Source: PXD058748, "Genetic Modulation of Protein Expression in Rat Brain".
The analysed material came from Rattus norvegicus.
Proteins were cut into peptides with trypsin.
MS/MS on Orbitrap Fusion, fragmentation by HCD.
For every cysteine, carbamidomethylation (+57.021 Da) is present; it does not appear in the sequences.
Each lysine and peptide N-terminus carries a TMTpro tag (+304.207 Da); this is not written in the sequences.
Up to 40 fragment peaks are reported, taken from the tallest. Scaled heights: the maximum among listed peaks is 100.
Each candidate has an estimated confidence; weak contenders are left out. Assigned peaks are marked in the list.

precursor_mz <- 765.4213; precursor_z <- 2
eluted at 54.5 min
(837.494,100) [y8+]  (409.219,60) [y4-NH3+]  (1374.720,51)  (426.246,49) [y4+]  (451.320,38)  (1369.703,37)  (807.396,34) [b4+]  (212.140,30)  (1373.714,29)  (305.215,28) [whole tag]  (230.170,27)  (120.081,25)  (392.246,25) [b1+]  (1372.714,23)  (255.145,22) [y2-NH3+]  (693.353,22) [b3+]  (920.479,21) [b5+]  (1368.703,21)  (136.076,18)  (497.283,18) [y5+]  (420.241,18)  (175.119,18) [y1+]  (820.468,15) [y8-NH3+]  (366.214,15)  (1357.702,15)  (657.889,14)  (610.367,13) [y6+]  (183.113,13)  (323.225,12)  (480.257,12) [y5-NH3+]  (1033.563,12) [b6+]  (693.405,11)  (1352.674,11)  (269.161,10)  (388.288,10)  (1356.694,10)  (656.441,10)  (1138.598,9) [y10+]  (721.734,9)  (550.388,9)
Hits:
- SWDNILAPGPR - 99%
PTMs: only the fixed ones | Elemental formula: C63[13C]7H109N17[15N]2O19 | Calculated monoisotopic mass: 1528.8323 Da | Bond coverage: 7 of 10 | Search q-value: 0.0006 | Precursor neutral mass: 1528.828 Da